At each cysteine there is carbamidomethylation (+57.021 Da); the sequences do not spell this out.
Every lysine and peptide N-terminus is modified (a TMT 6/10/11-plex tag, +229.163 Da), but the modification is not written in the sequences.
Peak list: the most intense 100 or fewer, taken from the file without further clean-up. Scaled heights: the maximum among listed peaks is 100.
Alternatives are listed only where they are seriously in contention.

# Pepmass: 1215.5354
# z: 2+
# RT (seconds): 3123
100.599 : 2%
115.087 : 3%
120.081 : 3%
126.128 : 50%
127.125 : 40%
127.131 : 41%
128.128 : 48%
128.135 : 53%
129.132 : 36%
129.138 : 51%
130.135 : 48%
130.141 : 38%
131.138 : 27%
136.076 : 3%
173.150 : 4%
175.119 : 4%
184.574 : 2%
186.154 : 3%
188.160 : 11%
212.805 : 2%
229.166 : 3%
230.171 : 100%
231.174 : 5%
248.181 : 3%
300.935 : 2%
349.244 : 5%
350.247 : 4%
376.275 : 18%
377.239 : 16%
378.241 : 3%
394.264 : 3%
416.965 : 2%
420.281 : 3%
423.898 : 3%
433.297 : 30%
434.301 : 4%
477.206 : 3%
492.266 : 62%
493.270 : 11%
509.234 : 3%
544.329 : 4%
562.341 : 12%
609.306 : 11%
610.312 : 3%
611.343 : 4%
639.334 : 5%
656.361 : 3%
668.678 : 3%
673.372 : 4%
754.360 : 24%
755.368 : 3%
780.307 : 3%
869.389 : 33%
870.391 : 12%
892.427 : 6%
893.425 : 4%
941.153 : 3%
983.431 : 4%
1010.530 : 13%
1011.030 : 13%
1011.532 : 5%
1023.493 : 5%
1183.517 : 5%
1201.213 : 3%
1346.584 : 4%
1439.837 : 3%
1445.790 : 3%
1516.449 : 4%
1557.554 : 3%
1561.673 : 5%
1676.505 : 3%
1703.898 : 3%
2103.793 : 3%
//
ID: FDFDDGGTYCGGW(+31.99)EEGK (0.85)
Molecular formula: C101[13C]8H150N22[15N]2O37S | Precursor error: +1.6 ppm | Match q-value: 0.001 | Source protein: Junctophilin-1 (Jph1, Q9ET80) | Position in protein: 6-22 | Protein's organism: Mus musculus | Order not shown by the fragments: G11-E14
Peak annotations:
120.081  immonium F
126.128  reporter
127.125  reporter
127.131  reporter
128.128  reporter
128.135  reporter
129.132  reporter
129.138  reporter
130.135  reporter
130.141  reporter
131.138  reporter
136.076  immonium Y
230.171  tag ion
231.174  tag ion+i
349.244  a1
376.275  y1
377.239  b1
378.241  b1+i
433.297  y2
434.301  y2+i
492.266  b2
493.270  b2+i
544.329  y3-18
562.341  y3
611.343  a3
639.334  b3
673.372  y4-18
754.360  b4
755.368  b4+i
869.389  b5
870.391  b5+i
892.427  y5-17
893.425  y5-17+i
983.431  b7
1023.493  y7
1183.517  y8
1346.584  y9
1561.673  y12

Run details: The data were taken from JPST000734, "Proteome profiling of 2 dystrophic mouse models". Biological source: Mus musculus. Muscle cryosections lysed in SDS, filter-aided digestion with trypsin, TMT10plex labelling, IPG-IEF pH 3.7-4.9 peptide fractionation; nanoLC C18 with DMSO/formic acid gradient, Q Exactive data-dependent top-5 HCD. Experimental condition: strain: C57BL/6 background; material: tibialis anterior muscle; health: mixed: healthy and Duchenne muscular dystrophy models; time: 80 weeks of age; multiplexed genotypes: wild type, mdx, mdx52 (3 mice each); fraction: IEF fraction 01. The proteins were cleaved with trypsin. How were the spectra acquired? On Q Exactive, using HCD.